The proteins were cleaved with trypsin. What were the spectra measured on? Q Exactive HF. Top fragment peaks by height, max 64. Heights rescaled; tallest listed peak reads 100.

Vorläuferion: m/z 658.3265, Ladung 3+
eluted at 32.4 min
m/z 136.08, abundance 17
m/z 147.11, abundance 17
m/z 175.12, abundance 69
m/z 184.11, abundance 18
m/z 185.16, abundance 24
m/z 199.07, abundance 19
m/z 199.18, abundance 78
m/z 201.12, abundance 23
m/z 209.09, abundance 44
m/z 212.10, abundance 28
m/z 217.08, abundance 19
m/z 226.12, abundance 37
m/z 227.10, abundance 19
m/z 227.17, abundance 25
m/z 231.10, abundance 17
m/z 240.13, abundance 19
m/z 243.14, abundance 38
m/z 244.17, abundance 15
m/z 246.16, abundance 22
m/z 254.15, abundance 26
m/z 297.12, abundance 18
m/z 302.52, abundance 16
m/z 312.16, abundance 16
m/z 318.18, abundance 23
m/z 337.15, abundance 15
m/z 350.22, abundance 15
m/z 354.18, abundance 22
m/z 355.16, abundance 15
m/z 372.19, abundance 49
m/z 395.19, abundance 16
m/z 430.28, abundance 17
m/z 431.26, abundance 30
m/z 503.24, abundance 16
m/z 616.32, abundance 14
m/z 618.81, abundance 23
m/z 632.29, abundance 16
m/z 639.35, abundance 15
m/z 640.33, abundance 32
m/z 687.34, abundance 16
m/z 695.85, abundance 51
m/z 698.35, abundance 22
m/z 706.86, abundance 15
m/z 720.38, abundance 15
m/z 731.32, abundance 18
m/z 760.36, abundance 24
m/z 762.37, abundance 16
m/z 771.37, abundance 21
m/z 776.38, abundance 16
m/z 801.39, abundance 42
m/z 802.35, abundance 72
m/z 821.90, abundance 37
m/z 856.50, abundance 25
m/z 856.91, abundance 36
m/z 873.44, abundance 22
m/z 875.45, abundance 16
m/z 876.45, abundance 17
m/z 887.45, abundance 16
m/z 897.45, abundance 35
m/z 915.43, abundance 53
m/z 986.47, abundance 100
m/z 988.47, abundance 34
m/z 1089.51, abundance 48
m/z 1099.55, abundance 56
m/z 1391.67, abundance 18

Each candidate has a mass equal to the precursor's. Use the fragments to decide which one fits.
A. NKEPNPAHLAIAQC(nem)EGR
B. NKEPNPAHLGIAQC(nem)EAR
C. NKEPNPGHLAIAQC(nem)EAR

Answer: C

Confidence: 99%
Fragment annotation: 175.12 y1, 184.11 internal-PN-CO, 209.09 internal-EP-H2O, 212.10 internal-PN, 226.12 b2-NH3, 227.10 internal-EP, 243.14 b2, 246.16 y2, 354.18 b3-H2O, 355.16 b3-NH3, 372.19 b3, 616.32 internal-PNPGHL, 618.81 y10^2, 687.34 y12-NH3^2, 695.85 y12^2, 731.32 y5, 801.39 y14^2, 802.35 y6, 856.91 y15-H2O^2, 915.43 y7, 986.47 y8, 1099.55 y9
Looks chimeric with: LITDLQDQNQK (2+, m/z 658.35): 147.11 y1, 227.17 b2, 760.36 y6, 873.44 y7, 988.47 y8, 1089.51 y9